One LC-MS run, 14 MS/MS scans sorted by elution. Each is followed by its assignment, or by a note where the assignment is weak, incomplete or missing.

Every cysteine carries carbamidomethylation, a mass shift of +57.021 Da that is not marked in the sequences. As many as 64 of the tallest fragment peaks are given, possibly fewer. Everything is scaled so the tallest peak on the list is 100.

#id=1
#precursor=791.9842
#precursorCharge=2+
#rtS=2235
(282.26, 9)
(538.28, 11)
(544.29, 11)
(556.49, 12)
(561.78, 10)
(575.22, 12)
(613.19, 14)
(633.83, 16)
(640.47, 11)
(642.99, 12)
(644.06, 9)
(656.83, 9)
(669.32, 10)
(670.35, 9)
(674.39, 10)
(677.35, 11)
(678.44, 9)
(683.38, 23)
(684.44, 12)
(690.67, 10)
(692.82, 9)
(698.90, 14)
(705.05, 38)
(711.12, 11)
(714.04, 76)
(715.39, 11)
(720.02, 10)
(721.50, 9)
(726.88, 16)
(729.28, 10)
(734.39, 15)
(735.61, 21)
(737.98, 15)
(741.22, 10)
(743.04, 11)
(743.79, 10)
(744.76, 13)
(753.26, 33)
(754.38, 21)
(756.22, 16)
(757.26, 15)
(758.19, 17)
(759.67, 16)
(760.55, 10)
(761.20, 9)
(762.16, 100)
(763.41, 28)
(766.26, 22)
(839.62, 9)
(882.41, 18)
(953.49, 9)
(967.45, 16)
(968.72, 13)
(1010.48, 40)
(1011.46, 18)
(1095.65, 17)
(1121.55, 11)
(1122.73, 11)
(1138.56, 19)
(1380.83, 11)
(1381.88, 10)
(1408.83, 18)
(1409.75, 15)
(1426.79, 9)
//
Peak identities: nothing assigned
Sequence: unassigned

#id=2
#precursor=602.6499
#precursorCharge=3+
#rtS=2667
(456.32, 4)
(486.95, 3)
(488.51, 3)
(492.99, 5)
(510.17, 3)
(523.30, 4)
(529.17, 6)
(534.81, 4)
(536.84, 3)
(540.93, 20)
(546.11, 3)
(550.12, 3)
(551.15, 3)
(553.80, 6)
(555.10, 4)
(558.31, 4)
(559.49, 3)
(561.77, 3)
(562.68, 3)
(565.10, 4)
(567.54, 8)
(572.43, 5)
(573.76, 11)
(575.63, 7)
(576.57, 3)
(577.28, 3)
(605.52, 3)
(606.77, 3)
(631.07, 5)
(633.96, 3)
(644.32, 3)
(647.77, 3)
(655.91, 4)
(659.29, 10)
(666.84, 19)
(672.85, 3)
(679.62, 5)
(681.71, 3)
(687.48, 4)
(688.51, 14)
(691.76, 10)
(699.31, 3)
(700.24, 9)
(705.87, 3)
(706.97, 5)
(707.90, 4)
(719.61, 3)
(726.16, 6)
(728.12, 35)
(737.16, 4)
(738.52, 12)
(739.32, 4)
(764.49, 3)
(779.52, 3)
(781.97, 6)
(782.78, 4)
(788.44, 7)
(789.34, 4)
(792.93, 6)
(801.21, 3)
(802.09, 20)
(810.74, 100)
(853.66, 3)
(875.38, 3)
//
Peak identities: nothing assigned
Sequence: unknown

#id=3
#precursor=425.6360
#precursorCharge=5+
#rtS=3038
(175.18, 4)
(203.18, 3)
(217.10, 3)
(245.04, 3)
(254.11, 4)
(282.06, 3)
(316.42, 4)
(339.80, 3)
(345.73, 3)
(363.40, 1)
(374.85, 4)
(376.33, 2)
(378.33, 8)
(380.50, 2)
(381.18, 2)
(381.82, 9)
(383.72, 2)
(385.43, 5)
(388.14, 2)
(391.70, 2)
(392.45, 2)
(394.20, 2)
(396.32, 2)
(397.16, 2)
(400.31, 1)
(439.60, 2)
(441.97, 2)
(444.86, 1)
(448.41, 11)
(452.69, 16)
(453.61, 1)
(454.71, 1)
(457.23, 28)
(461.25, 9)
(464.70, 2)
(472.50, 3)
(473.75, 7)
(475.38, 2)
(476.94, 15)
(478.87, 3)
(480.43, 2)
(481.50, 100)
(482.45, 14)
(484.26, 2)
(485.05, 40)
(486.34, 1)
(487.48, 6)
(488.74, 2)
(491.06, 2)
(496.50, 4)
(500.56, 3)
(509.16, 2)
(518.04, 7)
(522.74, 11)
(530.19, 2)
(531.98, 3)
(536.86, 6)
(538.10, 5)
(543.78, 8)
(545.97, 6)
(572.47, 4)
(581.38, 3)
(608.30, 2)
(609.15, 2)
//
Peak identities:
mz,ion
518.04,y9^2
543.78,y14^3
203.18,b2
545.97,b10^2
581.38,b11^2
Sequence: DSPPVPRELVAQSTTSRKR
Conf.: 95%
Modified residues: none | Molecular formula: C89H154N30O30

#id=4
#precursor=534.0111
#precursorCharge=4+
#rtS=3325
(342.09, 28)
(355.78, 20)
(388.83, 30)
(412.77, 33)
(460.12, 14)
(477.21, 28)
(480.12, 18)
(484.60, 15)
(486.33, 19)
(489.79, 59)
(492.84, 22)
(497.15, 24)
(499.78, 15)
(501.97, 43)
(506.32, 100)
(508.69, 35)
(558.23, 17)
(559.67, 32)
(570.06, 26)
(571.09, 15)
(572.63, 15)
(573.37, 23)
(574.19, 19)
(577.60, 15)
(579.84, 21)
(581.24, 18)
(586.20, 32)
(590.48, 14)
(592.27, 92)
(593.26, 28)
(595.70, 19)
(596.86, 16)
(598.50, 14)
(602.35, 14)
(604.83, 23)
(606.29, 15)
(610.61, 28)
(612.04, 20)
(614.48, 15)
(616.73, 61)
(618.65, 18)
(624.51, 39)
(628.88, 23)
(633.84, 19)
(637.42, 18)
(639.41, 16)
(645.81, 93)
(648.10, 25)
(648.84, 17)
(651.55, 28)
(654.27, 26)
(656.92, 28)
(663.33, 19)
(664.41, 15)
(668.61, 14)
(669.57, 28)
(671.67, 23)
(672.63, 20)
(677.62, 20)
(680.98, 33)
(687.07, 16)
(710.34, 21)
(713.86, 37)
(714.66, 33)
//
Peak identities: nothing assigned
Sequence: unknown

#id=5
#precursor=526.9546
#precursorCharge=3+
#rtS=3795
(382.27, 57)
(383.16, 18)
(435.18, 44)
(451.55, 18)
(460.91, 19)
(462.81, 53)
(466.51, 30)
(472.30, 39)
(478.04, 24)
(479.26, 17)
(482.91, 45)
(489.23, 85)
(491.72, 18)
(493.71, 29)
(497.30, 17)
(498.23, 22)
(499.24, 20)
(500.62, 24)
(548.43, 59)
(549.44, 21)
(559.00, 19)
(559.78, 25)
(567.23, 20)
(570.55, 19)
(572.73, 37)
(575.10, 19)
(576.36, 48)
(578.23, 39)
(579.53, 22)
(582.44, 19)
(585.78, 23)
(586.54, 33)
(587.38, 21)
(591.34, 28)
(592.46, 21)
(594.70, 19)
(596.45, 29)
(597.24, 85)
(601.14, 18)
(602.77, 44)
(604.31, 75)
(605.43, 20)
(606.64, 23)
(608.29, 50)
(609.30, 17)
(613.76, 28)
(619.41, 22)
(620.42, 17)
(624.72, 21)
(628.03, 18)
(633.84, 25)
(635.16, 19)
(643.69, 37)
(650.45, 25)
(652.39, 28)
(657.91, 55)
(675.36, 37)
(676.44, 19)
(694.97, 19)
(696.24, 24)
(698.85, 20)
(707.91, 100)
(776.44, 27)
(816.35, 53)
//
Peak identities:
mz,ion
776.44,y6
604.31,b5
675.36,b6
586.54,b10^2
643.69,b11^2
605.43,b5 13C
676.44,b6 13C
Sequence: DRFNAAKLRVNQF
Conf.: 70%

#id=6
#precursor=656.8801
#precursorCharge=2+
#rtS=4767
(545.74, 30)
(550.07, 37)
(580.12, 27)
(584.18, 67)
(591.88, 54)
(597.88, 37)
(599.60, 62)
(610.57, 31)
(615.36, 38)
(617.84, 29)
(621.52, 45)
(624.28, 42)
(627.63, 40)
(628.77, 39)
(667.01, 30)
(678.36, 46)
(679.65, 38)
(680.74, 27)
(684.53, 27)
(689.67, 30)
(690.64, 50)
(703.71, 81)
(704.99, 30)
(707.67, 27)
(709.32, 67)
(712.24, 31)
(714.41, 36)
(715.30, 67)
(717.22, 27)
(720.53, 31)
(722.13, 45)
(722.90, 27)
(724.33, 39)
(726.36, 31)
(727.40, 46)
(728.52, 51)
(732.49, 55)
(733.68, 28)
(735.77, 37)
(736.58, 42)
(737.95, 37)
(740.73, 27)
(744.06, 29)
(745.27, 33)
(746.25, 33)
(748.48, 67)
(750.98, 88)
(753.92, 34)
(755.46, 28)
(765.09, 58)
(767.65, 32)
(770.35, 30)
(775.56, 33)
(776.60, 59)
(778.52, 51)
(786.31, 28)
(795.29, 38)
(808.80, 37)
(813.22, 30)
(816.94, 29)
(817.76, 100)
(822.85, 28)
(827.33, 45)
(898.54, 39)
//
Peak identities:
mz,ion
615.36,y6
714.41,y7
827.33,y8
898.54,y9
Sequence: DVAEALVRAGALK
Conf.: 35%

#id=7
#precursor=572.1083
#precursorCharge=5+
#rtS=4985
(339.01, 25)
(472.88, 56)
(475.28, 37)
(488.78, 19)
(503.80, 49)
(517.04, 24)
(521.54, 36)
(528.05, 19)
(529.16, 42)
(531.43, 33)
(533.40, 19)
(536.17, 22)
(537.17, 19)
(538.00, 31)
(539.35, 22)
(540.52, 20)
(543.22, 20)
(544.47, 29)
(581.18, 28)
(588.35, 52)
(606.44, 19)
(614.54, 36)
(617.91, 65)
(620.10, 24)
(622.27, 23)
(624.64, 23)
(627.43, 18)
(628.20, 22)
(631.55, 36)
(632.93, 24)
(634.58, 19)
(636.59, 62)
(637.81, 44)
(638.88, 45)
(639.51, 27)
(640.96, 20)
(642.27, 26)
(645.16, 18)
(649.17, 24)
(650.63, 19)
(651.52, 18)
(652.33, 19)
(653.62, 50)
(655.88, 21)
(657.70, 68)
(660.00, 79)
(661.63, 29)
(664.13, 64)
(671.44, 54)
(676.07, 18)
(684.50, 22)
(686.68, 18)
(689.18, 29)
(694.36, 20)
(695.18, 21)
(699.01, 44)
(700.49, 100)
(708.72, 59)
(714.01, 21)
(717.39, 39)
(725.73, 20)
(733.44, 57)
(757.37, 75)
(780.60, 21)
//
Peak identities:
mz,ion
475.28,y4
588.35,y5
717.39,y6
708.72,y13^2
472.88,y13^3
699.01,y19^3
Sequence: DGHAILREIEVAHPAAKSMIELARTQ
Conf.: 85%
Modified residues: none | Molecular formula: C123H206N38O38S

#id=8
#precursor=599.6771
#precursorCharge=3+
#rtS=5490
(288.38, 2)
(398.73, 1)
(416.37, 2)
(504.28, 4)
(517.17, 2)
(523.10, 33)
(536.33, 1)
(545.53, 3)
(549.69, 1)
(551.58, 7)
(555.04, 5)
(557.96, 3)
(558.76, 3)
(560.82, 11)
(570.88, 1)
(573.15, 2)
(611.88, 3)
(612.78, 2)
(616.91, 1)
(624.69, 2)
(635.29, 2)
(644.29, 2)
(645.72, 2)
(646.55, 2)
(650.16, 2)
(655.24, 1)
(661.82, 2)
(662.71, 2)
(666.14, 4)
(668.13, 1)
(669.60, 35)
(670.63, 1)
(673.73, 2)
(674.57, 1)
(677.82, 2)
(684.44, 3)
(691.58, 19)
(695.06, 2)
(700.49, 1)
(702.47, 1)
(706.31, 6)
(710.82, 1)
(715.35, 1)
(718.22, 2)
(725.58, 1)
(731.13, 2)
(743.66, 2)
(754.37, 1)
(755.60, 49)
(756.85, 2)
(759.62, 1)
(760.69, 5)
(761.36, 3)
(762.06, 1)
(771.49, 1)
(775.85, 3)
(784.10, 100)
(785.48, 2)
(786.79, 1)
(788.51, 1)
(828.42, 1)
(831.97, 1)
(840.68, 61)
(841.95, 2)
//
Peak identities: nothing assigned
Sequence: unassigned

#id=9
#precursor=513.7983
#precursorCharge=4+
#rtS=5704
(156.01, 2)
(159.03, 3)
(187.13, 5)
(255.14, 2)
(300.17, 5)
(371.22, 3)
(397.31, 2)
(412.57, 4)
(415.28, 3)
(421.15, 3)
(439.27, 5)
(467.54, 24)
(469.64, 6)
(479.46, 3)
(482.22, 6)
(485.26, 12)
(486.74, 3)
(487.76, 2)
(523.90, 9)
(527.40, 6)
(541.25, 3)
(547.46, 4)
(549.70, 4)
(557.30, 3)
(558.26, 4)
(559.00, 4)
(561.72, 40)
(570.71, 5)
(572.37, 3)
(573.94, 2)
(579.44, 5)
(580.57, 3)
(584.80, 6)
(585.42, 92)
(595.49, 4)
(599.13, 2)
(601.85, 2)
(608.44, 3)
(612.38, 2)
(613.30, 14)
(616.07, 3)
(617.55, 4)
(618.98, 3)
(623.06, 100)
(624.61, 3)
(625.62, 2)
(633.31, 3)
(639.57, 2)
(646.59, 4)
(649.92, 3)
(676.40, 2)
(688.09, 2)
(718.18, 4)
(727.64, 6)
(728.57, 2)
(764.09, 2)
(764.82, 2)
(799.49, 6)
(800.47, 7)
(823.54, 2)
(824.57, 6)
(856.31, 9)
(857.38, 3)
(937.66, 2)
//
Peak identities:
mz,ion
156.01,y1
523.90,y12^3
561.72,y13^3
585.42,y14^3
623.06,y15^3
187.13,b2
300.17,b3
371.22,b4
Sequence: DALALVKRIQQRIDLYH
Conf.: 90%
Modified residues: none | Molecular formula: C92H154N28O25

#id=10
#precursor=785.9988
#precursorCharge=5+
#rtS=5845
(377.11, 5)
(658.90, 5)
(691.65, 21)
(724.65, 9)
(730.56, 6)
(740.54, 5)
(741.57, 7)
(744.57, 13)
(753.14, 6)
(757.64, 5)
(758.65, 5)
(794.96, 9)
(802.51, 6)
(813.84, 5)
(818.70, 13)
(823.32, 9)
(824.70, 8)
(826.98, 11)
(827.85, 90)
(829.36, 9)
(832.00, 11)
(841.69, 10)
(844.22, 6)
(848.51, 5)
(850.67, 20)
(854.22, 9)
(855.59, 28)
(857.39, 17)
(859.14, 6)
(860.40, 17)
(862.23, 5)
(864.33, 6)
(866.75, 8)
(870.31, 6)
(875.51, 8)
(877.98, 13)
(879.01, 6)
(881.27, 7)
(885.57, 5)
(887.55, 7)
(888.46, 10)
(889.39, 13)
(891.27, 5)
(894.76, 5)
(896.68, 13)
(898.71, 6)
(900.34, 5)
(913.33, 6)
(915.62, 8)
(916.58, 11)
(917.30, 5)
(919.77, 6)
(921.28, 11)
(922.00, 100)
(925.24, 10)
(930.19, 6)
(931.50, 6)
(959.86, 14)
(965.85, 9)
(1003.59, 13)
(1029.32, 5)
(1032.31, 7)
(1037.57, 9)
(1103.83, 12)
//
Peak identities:
mz,ion
377.11,y4
741.57,y7
818.70,y15^2
925.24,y17^2
1032.31,y19^2
855.59,b15^2
860.40,y8-18
Sequence: DEKGNNYYLSTPTIIPGLTNVIQVVCGTHHNLAVTS
Conf.: 70%

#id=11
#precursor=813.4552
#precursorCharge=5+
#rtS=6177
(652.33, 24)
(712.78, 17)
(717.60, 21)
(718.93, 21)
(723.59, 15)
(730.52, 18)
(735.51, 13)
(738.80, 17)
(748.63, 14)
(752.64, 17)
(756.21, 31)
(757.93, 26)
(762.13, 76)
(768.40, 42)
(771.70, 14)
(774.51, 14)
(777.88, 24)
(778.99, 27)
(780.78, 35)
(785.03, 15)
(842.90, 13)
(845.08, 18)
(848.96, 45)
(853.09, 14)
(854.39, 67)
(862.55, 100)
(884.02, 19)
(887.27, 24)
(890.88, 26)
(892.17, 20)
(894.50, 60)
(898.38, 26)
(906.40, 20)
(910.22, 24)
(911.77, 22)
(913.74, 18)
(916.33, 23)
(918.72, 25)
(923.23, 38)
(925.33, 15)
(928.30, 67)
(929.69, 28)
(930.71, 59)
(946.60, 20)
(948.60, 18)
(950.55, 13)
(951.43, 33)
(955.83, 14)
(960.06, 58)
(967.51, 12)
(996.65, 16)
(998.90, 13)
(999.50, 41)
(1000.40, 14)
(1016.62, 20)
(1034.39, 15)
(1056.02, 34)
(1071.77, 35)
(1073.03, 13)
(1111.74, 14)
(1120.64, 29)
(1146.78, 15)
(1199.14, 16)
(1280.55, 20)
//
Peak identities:
mz,ion
948.60,y8
999.50,y17^2
1056.02,y18^2
913.74,b16^2
1034.39,b18^2
762.13,b20^3
Sequence: DIKAAKPKPENKLTYQQLTDLYVELSKKYPIVSIE
Conf.: 90%
Modified residues: none | Molecular formula: C187H304N44O56

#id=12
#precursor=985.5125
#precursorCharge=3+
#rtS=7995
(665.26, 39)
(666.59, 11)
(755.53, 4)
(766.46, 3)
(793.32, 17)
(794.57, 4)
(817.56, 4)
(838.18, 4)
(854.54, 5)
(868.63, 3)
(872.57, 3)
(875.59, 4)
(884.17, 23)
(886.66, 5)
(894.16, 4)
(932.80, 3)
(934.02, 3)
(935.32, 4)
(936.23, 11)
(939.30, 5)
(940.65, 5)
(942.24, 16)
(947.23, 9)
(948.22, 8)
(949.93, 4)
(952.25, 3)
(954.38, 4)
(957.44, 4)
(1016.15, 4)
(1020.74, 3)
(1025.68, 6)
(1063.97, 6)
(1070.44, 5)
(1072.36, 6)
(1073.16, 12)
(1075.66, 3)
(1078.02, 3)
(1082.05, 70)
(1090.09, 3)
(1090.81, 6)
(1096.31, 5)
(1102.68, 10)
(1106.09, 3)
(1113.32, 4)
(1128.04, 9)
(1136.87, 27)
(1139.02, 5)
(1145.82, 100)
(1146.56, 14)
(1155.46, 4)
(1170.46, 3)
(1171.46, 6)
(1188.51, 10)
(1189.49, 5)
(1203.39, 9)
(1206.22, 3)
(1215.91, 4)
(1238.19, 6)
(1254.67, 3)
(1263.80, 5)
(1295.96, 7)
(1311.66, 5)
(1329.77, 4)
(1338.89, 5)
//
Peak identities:
mz,ion
665.26,y6
793.32,y7
884.17,y15^2
1188.51,b12
1082.05,b20^2
1145.82,b21^2
1189.49,b12 13C
Sequence: DISIGTSSENAIPFVLRTFIQPSDSFL
Conf.: 60%

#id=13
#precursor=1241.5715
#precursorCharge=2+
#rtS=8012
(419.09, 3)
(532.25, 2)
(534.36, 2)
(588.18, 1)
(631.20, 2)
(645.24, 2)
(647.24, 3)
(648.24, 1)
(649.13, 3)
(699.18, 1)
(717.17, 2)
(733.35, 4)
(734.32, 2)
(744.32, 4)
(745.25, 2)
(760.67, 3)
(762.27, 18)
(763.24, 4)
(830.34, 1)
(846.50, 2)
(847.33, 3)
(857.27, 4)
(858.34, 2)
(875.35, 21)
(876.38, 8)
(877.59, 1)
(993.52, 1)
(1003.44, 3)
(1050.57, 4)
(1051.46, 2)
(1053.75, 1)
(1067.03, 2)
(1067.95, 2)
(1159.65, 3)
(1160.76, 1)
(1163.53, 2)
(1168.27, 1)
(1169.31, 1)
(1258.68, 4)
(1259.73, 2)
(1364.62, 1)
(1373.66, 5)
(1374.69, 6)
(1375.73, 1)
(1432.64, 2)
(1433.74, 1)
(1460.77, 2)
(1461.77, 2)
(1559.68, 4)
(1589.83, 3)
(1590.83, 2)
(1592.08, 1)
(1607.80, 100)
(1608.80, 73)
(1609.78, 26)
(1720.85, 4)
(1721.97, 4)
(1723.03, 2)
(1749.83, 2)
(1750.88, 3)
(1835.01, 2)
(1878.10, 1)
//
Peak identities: nothing assigned
Sequence: unidentified

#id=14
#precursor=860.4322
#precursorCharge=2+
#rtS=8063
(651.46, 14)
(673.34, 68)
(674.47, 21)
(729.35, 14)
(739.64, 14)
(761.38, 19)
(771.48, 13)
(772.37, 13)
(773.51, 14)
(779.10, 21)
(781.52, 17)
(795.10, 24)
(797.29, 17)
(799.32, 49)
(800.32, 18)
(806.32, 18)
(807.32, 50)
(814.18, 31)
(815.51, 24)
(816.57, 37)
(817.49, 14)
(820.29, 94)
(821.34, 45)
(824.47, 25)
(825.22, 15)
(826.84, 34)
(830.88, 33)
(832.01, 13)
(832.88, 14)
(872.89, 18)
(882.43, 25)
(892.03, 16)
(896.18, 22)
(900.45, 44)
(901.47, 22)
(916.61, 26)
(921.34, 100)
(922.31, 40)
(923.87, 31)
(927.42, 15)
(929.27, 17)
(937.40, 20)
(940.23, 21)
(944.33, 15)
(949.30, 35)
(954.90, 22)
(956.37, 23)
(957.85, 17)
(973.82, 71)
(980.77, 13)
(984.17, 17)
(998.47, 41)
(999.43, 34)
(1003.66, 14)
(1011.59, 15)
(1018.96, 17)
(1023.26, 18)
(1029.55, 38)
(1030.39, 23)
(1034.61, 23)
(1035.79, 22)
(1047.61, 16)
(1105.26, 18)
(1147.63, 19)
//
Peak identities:
mz,ion
673.34,y5
820.29,y6
921.34,y7
1034.61,y8
1147.63,y9
799.32,b8
900.45,b9
1047.61,b10
882.43,b9-18
674.47,y5 13C
800.32,b8 13C
821.34,y6 13C
901.47,b9 13C
922.31,y7 13C
Sequence: DGISTVLLTFPWEQN
Conf.: 90%
Modified residues: none | Molecular formula: C79H118N18O25

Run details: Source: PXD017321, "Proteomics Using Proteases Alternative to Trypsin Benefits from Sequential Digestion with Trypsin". Derived from Schizosaccharomyces pombe OY26. Acquisition: CID on LTQ Orbitrap Elite. Fragments were measured at unit resolution, so match them within 0.5 m/z.